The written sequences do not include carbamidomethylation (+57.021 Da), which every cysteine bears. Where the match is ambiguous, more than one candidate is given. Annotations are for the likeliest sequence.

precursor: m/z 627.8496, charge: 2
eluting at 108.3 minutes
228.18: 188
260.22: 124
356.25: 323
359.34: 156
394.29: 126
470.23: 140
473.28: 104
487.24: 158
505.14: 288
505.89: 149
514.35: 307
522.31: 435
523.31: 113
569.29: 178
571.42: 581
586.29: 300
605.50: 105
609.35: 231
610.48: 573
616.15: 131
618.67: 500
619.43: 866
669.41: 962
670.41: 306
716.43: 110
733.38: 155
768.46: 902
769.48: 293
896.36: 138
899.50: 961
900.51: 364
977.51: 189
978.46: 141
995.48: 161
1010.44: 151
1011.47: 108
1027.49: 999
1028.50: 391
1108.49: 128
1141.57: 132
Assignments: [(228.18, "b2"), (260.22, "y2"), (356.25, "b3"), (359.34, "y3"), (470.23, "b4-NH3"), (487.24, "b4"), (514.35, "y8++"), (522.31, "y4"), (523.31, "y4 isotope"), (569.29, "b5-NH3"), (571.42, "y9++"), (586.29, "b5"), (618.67, "precursor-H2O++"), (669.41, "y5"), (670.41, "y5 isotope"), (716.43, "b6-NH3"), (733.38, "b6"), (768.46, "y6"), (769.48, "y6 isotope"), (896.36, "b7"), (899.50, "y7"), (900.51, "y7 isotope"), (977.51, "b8-H2O"), (995.48, "b8"), (1010.44, "y8-NH3"), (1011.47, "y8-NH3 isotope"), (1027.49, "y8"), (1028.50, "y8 isotope"), (1108.49, "b9"), (1141.57, "y9")]
Proposed sequence: INQMVFYVLK (confidence 99%)
Modified residues: none | Formula: C60H95N13O14S | Calculated mass: 1253.6842 Da | Error: +0.3 ppm | Intensity explained: 79% | Bonds covered: 9 of 9 | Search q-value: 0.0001 | Taxon: Magallana gigas | Observed mass: 1253.685 Da | Residues whose order the peaks leave open: none

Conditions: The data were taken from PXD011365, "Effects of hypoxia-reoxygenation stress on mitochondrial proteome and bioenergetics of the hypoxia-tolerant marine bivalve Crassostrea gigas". The analysed material came from Magallana gigas. Conditions of this sample: material: gill mitochondria; extract: phosphoprotein-enriched mitochondrial proteins. Proteolysis: trypsin. MS2 fragmentation method: CID. Low-resolution MS/MS; allow 0.5 m/z on fragment masses.